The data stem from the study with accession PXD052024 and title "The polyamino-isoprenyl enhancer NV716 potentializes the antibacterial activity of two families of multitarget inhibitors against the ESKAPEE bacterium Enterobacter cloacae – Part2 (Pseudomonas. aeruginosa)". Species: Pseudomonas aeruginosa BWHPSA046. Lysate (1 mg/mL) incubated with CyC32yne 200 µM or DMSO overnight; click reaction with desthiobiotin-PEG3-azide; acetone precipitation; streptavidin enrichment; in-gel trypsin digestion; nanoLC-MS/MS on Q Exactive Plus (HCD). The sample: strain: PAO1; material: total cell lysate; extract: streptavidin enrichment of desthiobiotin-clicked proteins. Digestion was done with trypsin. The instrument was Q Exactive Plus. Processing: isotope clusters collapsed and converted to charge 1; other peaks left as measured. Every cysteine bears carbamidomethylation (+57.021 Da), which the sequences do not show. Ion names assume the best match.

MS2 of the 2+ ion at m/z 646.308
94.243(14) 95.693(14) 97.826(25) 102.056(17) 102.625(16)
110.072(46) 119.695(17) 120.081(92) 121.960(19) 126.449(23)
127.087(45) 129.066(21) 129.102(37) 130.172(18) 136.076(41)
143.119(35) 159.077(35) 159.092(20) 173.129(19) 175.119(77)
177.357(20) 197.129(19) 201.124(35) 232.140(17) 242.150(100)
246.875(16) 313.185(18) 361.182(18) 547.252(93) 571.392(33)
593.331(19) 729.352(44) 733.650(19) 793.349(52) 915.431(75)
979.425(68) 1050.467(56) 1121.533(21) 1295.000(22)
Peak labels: y1 +R (175.119), y2 +G (232.140), y3 +E (361.182), y5 +GE (547.252), y7 +M[+15.9949]V (793.349), y8 +W (979.425), y9 +A (1050.467), b2 +GA (129.066), b3 +L (242.150), b4 +A (313.185), y7-CH4SO (729.352), y8-CH4SO (915.431), immonium E (102.056), immonium W (159.092)
Candidate: GALAWM[+15.9949]VGEEGR, high, 99%
Mods: oxidation on M6; Elemental formula: C55H86N16O18S; Calculated mass: 1290.6027 Da; Intensity explained: 49%; Stretches of unproven order: G1-A2, M6-V7, G8-E9